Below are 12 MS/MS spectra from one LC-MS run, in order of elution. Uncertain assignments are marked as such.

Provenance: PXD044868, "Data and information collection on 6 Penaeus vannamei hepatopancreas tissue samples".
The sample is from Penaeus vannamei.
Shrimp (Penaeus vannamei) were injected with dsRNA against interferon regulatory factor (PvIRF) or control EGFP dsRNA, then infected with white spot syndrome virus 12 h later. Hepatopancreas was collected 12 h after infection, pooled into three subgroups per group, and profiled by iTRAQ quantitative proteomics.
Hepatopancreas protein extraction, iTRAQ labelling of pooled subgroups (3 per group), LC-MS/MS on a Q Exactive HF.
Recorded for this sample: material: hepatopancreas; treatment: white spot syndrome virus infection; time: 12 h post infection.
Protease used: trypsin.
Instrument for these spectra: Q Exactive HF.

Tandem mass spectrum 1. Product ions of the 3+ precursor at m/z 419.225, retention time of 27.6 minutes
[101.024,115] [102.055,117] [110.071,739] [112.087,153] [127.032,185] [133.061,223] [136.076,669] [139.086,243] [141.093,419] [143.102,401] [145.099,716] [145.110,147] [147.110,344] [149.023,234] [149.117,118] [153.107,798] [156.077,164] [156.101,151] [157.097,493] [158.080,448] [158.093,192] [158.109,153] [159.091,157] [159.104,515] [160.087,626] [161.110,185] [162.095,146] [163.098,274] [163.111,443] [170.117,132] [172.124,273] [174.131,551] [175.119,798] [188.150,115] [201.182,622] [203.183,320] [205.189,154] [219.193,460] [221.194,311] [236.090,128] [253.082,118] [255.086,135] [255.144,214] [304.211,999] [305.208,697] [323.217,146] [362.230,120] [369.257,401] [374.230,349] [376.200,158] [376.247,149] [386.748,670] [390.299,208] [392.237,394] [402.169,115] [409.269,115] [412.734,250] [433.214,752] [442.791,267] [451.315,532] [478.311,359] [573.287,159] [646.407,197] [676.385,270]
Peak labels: 112.087 imm. R-17, 158.093 y1-17, 160.087 y3^2, 175.119 y1, 305.208 tag ion, 376.200 y4, 392.237 b1, 433.214 y5, 676.385 b5
ID: [iTRAQ8plex]-SLGGGFGGGSR
Est. probability: 0.99
Monoisotopic mass: 1254.6624 Da
Source protein: Keratin, type I cytoskeletal 9 (KRT9, P35527)
Peptide ends: one end was not made by the enzyme

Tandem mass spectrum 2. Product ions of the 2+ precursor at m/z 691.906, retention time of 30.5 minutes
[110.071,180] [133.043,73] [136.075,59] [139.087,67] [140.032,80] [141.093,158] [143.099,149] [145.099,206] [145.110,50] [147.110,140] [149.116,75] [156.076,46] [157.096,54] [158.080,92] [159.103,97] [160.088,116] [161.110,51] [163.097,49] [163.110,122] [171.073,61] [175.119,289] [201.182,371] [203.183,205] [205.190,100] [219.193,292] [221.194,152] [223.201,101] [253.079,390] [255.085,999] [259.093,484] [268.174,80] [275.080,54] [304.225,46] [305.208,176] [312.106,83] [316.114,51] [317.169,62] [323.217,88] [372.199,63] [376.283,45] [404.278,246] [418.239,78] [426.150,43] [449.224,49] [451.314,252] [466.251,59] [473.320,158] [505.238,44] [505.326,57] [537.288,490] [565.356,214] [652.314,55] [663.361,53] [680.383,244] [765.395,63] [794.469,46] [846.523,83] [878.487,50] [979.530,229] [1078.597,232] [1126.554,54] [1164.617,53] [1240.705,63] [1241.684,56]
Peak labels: 110.071 imm. H, 175.119 y1, 376.283 a1, 404.278 b1, 449.224 y4-17, 466.251 y4, 505.326 b2, 537.288 y5, 652.314 y6, 765.395 y7, 846.523 b5, 878.487 y8, 979.530 y9
ID: [iTRAQ8plex]-VTIIDAPGHR
Est. probability: 0.99
Monoisotopic mass: 1381.7985 Da
Peptide ends: one end was not made by the enzyme

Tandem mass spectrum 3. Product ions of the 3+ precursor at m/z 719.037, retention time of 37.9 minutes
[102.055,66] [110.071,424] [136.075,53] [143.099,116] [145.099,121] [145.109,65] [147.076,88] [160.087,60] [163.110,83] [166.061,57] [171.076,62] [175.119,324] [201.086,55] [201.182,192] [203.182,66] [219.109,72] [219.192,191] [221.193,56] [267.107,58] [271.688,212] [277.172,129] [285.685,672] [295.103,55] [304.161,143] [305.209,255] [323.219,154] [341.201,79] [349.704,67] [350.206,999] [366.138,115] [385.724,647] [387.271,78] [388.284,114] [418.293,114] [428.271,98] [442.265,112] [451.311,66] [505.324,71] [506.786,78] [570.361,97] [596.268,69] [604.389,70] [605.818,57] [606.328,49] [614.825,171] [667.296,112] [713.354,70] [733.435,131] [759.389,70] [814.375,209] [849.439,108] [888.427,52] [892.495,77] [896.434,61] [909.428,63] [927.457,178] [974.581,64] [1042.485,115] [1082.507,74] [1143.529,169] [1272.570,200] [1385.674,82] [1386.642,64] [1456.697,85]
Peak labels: 102.055 imm. E, 110.071 imm. H, 136.075 imm. Y, 175.119 y1, 201.086 EA internal, 267.107 HE internal, 277.172 b2-17^2, 285.685 b2^2, 304.161 y2, 305.209 tag ion, 341.201 b3-18^2, 350.206 b3^2, 385.724 b4^2, 442.265 b5^2, 506.786 b6^2, 570.361 b2, 596.268 y4, 605.818 b8-18^2, 614.825 b8^2, 667.296 y5, 713.354 parent-17^3, 814.375 y6, 927.457 y7, 1042.485 y8, 1143.529 y9, 1272.570 y10, 1385.674 y11, 1456.697 y12
ID: [iTRAQ8plex]-KHEAIETDIFAYEER
Est. probability: 0.98
Monoisotopic mass: 2154.0900 Da
Source protein: Spectrin beta chain (C7M84_024728, A0A423U089)

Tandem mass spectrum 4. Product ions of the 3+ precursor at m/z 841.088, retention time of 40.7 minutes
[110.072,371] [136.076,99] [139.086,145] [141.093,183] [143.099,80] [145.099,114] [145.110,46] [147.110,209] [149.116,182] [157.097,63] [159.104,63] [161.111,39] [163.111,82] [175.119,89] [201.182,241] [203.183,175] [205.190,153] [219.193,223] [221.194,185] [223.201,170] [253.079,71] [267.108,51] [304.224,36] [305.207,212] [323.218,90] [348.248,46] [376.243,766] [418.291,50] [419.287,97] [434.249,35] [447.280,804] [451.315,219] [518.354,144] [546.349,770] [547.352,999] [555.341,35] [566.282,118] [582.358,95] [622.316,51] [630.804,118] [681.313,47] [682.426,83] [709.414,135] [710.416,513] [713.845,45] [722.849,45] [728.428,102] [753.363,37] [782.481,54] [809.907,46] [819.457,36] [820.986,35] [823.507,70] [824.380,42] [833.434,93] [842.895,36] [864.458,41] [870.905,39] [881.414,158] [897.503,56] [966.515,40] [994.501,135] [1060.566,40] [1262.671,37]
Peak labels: 110.072 imm. H, 136.076 imm. Y, 451.315 y1, 566.282 b8^2, 582.358 y2, 622.316 b3, 630.804 b9^2, 722.849 b11-18^2, 753.363 b4, 782.481 y4, 881.414 b6, 994.501 b7
ID: [iTRAQ8plex]-GMEMAGIHETTYNSIMK[iTRAQ8plex]
Est. probability: 0.90
Monoisotopic mass: 2520.2636 Da
Peptide ends: one end was not made by the enzyme

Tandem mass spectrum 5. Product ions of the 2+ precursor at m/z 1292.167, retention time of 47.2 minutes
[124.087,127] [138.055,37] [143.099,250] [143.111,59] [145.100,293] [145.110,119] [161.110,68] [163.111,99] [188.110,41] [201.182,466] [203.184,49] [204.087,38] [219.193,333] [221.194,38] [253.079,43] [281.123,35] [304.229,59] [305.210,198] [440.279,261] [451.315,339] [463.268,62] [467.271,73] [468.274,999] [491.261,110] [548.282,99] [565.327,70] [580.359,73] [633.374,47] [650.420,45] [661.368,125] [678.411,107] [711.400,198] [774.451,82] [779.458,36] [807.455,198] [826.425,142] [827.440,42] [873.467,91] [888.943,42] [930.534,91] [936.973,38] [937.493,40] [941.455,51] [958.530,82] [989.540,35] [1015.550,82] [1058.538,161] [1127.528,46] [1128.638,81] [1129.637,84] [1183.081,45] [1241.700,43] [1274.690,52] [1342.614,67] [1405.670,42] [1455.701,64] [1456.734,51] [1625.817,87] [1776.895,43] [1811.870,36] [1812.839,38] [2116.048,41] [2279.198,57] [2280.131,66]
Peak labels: no assignments
ID: unassigned

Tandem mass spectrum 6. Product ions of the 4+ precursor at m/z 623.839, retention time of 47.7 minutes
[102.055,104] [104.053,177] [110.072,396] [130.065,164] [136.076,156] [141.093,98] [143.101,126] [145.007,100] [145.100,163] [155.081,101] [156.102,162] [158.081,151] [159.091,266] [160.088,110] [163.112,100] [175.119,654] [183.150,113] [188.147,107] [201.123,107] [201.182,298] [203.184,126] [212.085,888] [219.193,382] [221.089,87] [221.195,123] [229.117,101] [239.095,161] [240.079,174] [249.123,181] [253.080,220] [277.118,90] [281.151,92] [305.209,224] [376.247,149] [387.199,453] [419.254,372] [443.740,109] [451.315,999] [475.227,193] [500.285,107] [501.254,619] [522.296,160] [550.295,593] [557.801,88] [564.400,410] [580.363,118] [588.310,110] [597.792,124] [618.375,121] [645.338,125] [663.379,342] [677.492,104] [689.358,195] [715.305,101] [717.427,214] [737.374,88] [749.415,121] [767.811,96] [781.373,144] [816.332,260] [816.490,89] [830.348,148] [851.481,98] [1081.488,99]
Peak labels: 102.055 imm. E, 104.053 imm. M, 110.072 imm. H, 419.254 b1, 451.315 y1, 522.296 a2, 550.295 b2, 580.363 y2, 663.379 b3, 717.427 y3, 816.490 y4
ID: [iTRAQ8plex]-NMILDDGGDLTNLVHEK[iTRAQ8plex]
Est. probability: 0.85
Monoisotopic mass: 2491.3202 Da
Peptide ends: one end was not made by the enzyme

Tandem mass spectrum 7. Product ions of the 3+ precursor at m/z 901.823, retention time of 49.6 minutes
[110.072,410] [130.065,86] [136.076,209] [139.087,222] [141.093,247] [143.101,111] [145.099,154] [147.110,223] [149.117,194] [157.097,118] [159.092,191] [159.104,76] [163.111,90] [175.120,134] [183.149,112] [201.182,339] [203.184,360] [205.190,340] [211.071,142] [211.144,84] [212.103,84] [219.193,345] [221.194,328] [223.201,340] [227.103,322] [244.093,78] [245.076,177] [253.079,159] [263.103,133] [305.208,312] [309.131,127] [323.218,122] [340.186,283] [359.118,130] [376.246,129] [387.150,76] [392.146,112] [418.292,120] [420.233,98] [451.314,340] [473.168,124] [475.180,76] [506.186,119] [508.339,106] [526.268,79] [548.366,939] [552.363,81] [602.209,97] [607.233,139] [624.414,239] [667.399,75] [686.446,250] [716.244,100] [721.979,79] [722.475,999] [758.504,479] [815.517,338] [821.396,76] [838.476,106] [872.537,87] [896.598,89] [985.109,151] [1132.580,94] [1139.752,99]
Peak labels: 451.314 y1, 508.339 y2, 815.517 b6
ID: [iTRAQ8plex]-GAVIGIDLGTTNSC[Carbamidomethyl]VAVMEGK[iTRAQ8plex] with an M+3 precursor
Est. probability: 0.40
Could also be: [iTRAQ8plex]-GAVIGIDLGTTN[Deamidated]SC[Carbamidomethyl]VAVMEGK[iTRAQ8plex] with an M+2 precursor, 0.05

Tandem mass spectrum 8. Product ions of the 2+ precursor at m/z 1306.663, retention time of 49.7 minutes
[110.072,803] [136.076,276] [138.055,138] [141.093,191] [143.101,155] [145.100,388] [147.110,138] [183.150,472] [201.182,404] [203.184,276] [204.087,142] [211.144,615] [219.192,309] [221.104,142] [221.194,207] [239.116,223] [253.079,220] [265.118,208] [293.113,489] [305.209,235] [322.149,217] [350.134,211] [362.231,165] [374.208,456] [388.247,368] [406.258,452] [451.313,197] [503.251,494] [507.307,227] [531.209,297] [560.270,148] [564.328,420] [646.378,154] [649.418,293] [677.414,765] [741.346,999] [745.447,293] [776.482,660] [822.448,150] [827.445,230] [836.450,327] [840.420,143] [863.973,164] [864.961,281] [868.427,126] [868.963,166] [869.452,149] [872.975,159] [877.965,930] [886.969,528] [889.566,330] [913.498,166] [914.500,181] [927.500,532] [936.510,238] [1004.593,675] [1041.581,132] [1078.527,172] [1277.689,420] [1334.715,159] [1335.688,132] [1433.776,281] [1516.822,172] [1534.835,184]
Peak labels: 110.072 imm. H, 136.076 imm. Y, 183.150 PI-28 internal, 211.144 PI internal, 221.104 TH-18 internal, 239.116 TH internal, 265.118 YE-28 internal, 293.113 YE internal, 350.134 y3-18, 374.208 PIY internal, 406.258 b1, 503.251 PIYE internal, 507.307 b2, 531.209 y4, 560.270 PIYEG internal, 564.328 b3, 649.418 a4, 677.414 b4, 741.346 y6, 776.482 b5, 827.445 b14-18^2, 836.450 b14^2, 840.420 y7, 877.965 b15-18^2, 886.969 b15^2, 889.566 b6, 927.500 b16-18^2, 936.510 b16^2, 1004.593 b7, 1041.581 b18^2, 1078.527 y9, 1277.689 b10, 1334.715 b11, 1433.776 b12, 1516.822 b13-18, 1534.835 b13
ID: [iTRAQ8plex]-TTGIVLDTGDGVTHTVPIYEGY
Est. probability: 0.99
Monoisotopic mass: 2611.3324 Da
Peptide ends: one end was not made by the enzyme

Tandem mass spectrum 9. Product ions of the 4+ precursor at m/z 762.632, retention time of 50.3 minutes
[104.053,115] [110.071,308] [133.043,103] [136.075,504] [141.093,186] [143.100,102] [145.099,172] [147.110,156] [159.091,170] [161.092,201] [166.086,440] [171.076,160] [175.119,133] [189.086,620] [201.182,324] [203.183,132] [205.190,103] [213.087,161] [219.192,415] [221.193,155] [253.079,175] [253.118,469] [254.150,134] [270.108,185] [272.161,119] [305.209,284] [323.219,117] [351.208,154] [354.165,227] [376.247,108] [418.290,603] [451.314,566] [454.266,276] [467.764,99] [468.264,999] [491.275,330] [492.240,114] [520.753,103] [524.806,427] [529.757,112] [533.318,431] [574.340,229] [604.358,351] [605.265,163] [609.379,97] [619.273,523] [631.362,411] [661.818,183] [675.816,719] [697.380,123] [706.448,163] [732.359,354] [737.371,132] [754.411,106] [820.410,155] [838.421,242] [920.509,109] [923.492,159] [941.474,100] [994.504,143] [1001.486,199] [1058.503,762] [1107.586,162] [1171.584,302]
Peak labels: 104.053 imm. M, 110.071 imm. H, 133.043 imm. C(cam), 136.075 imm. Y, 270.108 GPD internal, 305.209 tag ion, 451.314 y1, 609.379 y3, 619.273 b8^2, 675.816 b9^2, 706.448 y4, 732.359 b10^2, 923.492 y6
ID: [iTRAQ8plex]-DM[Oxidation]HGESPYLIMFGPDIC[Carbamidomethyl]GPGTK[iTRAQ8plex] with an M+1 precursor
Est. probability: 0.70
Could also be: [iTRAQ8plex]-DMHGESP[Oxidation]YLIMFGPDIC[Carbamidomethyl]GPGTK[iTRAQ8plex] with an M+1 precursor, 0.10

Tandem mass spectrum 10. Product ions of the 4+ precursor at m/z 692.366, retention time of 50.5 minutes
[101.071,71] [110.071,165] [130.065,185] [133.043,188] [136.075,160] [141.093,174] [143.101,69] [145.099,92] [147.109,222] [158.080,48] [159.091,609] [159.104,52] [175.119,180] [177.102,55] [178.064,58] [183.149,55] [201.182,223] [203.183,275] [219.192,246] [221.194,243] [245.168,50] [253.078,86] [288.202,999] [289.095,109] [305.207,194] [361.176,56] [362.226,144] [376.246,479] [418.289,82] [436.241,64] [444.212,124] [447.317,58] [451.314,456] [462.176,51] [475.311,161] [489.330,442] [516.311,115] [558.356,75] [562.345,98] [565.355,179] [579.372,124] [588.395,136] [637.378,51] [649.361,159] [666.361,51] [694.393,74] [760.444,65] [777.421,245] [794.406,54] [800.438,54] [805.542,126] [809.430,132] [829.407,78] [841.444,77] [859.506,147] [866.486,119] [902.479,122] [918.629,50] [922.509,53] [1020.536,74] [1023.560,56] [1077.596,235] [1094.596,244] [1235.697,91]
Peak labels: 101.071 imm. Q, 110.071 imm. H, 133.043 imm. C(cam), 159.091 imm. W, 376.246 b1, 451.314 y1, 489.330 b2, 562.345 y2-17, 579.372 y2, 649.361 b3, 777.421 b4, 800.438 y11^2, 805.542 y4, 902.479 y13^2, 918.629 y5, 1020.536 b6
ID: [iTRAQ8plex]-AIC[Carbamidomethyl]QWGFDDEANHLLLQK[iTRAQ8plex]
Est. probability: 0.99
Monoisotopic mass: 2765.4420 Da
Source protein: T-complex protein 1 subunit epsilon (C7M84_020923, A0A3R7P4W6)
Peptide ends: one end was not made by the enzyme

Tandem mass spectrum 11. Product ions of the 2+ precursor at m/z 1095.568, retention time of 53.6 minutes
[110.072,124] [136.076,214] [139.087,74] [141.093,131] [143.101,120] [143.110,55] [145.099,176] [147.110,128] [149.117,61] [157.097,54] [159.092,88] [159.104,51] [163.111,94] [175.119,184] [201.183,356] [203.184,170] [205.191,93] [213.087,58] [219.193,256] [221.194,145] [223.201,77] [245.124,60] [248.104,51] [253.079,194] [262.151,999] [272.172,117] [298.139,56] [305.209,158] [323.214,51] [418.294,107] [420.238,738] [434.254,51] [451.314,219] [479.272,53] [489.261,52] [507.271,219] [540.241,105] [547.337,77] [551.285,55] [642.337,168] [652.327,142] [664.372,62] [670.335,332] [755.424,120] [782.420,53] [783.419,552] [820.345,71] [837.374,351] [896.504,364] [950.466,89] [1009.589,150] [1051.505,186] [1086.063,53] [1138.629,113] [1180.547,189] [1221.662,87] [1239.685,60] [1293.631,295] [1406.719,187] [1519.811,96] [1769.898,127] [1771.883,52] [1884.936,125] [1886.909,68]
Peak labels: 136.076 imm. Y, 175.119 y1, 245.124 y2-17, 262.151 y2, 298.139 PAE internal, 420.238 b1, 479.272 a2, 489.261 b2-18, 507.271 b2, 540.241 y4, 642.337 a3, 652.327 b3-18, 670.335 b3, 755.424 a4, 783.419 b4, 820.345 y7-17, 837.374 y7, 896.504 b5, 950.466 y8, 1009.589 b6, 1051.505 y9, 1086.063 parent-18^2, 1138.629 b7, 1180.547 y10, 1221.662 b8-18, 1239.685 b8, 1293.631 y11, 1406.719 y12, 1519.811 y13, 1769.898 y15
ID: [iTRAQ8plex]-DSYLILETLPAEYDSR with an M+1 precursor
Est. probability: 0.99
Monoisotopic mass: 2188.1206 Da

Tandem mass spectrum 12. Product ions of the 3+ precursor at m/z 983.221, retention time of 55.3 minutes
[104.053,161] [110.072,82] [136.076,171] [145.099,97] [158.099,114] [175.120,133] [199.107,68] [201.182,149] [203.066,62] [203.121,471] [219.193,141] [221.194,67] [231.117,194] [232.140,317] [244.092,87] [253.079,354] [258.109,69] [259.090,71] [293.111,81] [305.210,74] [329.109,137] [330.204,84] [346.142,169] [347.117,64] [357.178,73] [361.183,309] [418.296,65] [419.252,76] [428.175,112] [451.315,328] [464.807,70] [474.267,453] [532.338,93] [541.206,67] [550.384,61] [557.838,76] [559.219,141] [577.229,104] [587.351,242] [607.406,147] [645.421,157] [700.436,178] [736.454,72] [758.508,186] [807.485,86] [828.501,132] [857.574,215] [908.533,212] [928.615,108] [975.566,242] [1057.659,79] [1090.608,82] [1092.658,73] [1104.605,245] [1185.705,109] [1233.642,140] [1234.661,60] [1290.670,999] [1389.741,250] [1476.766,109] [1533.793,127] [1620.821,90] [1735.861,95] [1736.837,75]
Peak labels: 258.109 AEG internal, 305.210 tag ion, 357.178 IDQ internal, 419.252 b1, 451.315 y1, 532.338 b2, 550.384 y2, 607.406 y3, 645.421 b3, 736.454 y4, 758.508 b4, 807.485 y5, 857.574 b5, 908.533 y6, 928.615 b6, 1057.659 b7, 1092.658 y8, 1185.705 b9, 1389.741 y11-17
ID: [iTRAQ8plex]-NIILVAEGAIDQQGEAITAEGVK[iTRAQ8plex]
Est. probability: 0.99
Monoisotopic mass: 2946.6487 Da
Peptide ends: one end was not made by the enzyme